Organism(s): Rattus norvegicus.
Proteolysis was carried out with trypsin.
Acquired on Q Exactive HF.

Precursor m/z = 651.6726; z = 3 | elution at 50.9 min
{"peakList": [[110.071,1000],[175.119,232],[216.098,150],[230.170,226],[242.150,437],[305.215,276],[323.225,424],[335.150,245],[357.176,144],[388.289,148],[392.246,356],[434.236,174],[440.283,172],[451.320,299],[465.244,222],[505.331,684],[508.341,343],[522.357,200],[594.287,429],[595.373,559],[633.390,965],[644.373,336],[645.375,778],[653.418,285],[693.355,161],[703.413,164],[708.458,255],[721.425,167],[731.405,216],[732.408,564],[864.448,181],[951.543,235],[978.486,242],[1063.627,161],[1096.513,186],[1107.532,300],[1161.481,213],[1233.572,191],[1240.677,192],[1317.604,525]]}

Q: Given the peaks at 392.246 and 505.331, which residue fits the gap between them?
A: The interval measures 113.085 and matches leucine or isoleucine (L/I), residue mass 113.084.

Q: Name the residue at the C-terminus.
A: R (arginine).

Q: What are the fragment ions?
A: 175.119 -> y1 | 305.215 -> whole tag | 392.246 -> b1 | 434.236 -> y4 | 505.331 -> b2 | 633.390 -> b3 | 644.373 -> y6 | 731.405 -> y7

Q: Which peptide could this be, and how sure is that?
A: (+304.21)-SLQSQENMSPLASTR (confidence 99%)

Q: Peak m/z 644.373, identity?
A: m/z 644.373: y6, the last 6 residues (PLASTR), charge 1+.

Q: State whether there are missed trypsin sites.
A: There are none.